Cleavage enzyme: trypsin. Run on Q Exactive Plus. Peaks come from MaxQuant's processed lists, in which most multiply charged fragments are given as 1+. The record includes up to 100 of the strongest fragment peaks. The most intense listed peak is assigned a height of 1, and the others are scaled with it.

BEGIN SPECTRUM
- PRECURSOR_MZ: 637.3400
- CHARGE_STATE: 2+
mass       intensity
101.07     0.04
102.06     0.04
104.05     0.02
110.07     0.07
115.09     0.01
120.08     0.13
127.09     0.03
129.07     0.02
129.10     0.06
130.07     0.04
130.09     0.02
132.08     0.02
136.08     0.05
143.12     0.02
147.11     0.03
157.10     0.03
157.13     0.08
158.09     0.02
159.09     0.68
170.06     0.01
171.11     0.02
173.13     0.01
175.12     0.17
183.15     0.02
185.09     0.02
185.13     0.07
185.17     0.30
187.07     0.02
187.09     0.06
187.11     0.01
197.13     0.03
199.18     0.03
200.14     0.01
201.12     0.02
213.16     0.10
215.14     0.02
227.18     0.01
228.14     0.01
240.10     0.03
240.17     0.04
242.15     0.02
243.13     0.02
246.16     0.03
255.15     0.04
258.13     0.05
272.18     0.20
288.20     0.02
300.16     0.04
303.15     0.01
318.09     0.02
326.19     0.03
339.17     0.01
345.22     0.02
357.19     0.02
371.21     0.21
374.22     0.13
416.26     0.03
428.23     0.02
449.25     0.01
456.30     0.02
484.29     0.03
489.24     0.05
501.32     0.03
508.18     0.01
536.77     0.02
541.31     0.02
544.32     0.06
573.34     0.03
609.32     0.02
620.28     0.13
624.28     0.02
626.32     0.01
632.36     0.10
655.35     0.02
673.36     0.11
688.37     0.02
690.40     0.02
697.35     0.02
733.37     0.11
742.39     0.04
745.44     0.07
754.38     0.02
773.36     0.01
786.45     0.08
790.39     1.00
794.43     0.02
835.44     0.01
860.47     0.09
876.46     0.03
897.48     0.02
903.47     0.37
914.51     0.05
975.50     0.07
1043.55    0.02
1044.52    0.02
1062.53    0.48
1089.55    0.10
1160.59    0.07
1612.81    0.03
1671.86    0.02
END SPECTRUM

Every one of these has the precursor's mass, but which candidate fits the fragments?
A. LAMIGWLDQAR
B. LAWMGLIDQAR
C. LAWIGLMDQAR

Answer: C
A count of matched b and y ions gives 7 for A, 9 for B and 14 for C.

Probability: 99%
Fragment assignments: 175.12 (y1) | 246.16 (y2) | 374.22 (y3) | 489.24 (y4) | 620.28 (y5) | 733.37 (y6) | 790.39 (y7) | 903.47 (y8) | 1089.55 (y9) | 1160.59 (y10) | 185.13 (b2) | 371.21 (b3) | 484.29 (b4) | 541.31 (b5) | 158.09 (y1-NH3) | 357.19 (y3-NH3) | 773.36 (y7-NH3) | 536.77 (y9-NH3²⁺) | 157.13 (a2) | 456.30 (a4) | 143.12 (int(IG-CO)) | 171.11 (int(IG)) | 258.13 (int(AW)) | 428.23 (int(AWIG)) | 101.07 (imm Q) | 104.05 (imm M) | 159.09 (imm W)